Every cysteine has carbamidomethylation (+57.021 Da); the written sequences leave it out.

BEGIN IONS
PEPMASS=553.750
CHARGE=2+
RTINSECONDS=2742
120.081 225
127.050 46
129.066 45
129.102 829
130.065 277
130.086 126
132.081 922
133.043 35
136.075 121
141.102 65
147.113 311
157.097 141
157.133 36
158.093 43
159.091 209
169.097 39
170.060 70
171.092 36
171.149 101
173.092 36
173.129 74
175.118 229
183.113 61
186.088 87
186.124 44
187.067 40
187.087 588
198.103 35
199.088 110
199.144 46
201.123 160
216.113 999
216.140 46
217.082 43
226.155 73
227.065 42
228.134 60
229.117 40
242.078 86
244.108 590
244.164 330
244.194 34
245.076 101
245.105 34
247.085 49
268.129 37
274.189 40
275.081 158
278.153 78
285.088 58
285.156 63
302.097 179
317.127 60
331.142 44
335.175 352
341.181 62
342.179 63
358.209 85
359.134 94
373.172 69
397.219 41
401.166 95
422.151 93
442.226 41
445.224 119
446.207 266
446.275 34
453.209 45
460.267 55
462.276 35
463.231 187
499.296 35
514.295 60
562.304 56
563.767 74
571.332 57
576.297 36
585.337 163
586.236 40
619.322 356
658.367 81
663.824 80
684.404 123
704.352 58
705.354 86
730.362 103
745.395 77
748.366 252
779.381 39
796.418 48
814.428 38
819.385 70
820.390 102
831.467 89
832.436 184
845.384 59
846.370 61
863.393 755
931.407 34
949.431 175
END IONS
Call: GWDEGVQGMK
Probability: 0.99
Modifications: none
Elemental formula: C47H71N13O16S
Monoisotopic mass: 1105.4862 Da
Matched intensity: 46%
Bonds covered: 8 of 9
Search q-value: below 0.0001
From protein: Peptidyl-prolyl cis-trans isomerase (fbp, Q1LQ78)
Observed mass: 1105.485 Da
Order taken from the database: G1-W2
Marked peaks: y1-H2O 129.10 | y1-NH3 130.09 | y1 147.11 | imm(W) 159.09 | a2 216.11 | b2 244.11 | y2 278.15 | int(GVQ) 285.16 | int(DEG) 302.10 | int(QGM) 317.13 | a3 331.14 | y3 335.18 | int(GVQG) 342.18 | b3 359.13 | int(DEGV) 401.17 | y4-H2O 445.22 | y4-NH3 446.21 | y4 463.23 | y5 562.30 | y6 619.32 | y7 748.37 | y8-H2O 845.38 | y8-NH3 846.37 | y8 863.39
Looks chimeric with: NCFVAGVNPK (2+), giving y2 244.16 | b2 275.08 | y3 358.21 | b3 422.15 | y5 514.30 | y6 585.34 | y7 684.40 | y8 831.47

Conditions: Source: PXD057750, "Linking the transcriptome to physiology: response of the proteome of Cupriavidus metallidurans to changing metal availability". The sample was taken from Cupriavidus metallidurans CH34. Experimental condition: medium: Tris-buffered mineral salt medium with sodium gluconate. The sample was digested using trypsin. The spectra come from Orbitrap Exploris 480, and fragmentation was by HCD.